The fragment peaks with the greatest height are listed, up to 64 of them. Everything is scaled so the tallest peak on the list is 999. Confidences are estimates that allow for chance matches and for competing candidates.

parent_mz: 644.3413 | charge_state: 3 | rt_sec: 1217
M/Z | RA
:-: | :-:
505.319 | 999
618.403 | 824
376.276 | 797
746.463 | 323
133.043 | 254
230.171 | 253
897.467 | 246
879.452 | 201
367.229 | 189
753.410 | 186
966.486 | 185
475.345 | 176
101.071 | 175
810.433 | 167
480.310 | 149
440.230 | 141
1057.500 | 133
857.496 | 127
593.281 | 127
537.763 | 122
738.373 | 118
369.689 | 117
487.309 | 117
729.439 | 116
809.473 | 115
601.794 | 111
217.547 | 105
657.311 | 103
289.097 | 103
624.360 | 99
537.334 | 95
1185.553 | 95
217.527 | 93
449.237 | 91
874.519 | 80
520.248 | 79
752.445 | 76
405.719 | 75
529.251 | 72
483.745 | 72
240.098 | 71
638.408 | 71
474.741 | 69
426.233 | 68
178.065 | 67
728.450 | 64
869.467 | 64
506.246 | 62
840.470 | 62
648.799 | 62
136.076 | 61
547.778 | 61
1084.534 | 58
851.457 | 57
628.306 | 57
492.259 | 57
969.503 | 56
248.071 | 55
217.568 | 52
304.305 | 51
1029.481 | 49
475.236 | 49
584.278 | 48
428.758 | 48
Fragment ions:
  376.276 y1 +K[+229.1629]
  505.319 y2 +E
  618.403 y3 +L
  746.463 y4 +Q
  874.519 y5 +Q
  367.229 b1 +[+229.1629]-H
  480.310 b2 +L
  537.334 b3 +G
  753.410 b5 +SE
  810.433 b6 +G
  405.719 b6^2+
  897.467 b7 +S
  449.237 b7^2+
  1057.500 b8 +C[+57.0215]
  529.251 b8^2+
  1185.553 b9 +Q
  593.281 b9^2+
  657.311 b10^2+ +Q
  487.309 y2-H2O
  728.450 y4-H2O
  729.439 y4-NH3
  857.496 y5-NH3
  428.758 y5-H2O^2+
  879.452 b7-H2O
  440.230 b7-H2O^2+
  520.248 b8-H2O^2+
  584.278 b9-H2O^2+
  648.799 b10-NH3^2+
  869.467 a7
  248.071 internal SC[+57.0215]
  289.097 internal C[+57.0215]Q
  101.071 imm. Q
  133.043 imm. C(cam)
  230.171 tag ion
Candidates:
* [+229.1629]-HLGSEGSC[+57.0215]QQLEK[+229.1629], secure, 99%
Elemental formula: C75[13C]8H137N21[15N]2O27S
Precursor error: +1.9 ppm
Matched intensity: 73%
Backbone bonds with an ion: 11 of 12
Source protein: TP53-binding protein 1 (Tp53bp1, F1M842)
Species: Rattus norvegicus
Residues the ladder does not order: S4-E5

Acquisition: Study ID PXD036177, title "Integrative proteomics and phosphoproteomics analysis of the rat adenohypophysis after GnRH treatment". Source organism: Rattus norvegicus. Experimental condition: material: adenohypophysis; multiplexed conditions: negative control and GnRH (gonadorelin) treated. The digesting enzyme was trypsin. The peptide ions were fragmented by HCD; the mass spectrometer was Q Exactive HF.